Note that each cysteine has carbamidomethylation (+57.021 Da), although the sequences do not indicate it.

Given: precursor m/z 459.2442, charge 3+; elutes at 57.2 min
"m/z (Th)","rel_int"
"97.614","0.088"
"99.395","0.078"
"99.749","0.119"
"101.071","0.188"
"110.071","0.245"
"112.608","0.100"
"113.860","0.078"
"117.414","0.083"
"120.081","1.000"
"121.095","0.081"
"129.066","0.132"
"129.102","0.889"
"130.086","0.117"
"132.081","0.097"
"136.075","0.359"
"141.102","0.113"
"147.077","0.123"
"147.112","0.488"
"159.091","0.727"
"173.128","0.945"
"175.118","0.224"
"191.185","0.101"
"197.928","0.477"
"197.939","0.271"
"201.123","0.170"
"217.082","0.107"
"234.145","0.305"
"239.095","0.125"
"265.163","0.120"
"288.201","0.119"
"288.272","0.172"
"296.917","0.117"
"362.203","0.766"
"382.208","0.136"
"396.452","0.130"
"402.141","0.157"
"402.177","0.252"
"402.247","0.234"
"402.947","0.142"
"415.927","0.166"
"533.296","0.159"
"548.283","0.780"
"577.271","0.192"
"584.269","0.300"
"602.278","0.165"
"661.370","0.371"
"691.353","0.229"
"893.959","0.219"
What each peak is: y1 at 147.112, y2 at 234.145, y4 at 362.203, y5 at 548.283, y6 at 661.370, b2 at 201.123, b6 at 602.278, y1-H2O at 129.102, y1-NH3 at 130.086, b6-H2O at 584.269, a2 at 173.128, GA internal at 129.066, TD internal at 217.082, WGAS internal at 402.177, Q immonium at 101.071, W immonium at 159.091
Interpretation: SIQTDGLLWGASK
Estimated confidence: 0.99
Chemical formula: C61H98N16O20
Calculated monoisotopic mass: 1374.7143 Da
Precursor error: -2.6 ppm
Intensity explained: 53%
Backbone bonds with an ion: 7 of 12
Protein match: Elongation factor 1-beta, putative (A0A3Q0KDY8)
Observed mass: 1374.711 Da

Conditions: Sampled organism(s): Schistosoma mansoni. Sample conditions: material: esophageal fragment of adult worm; time: adult, 45 days after mouse infection. The peptides come from proteins digested with trypsin. The experiment used Q Exactive HF as its mass spectrometer.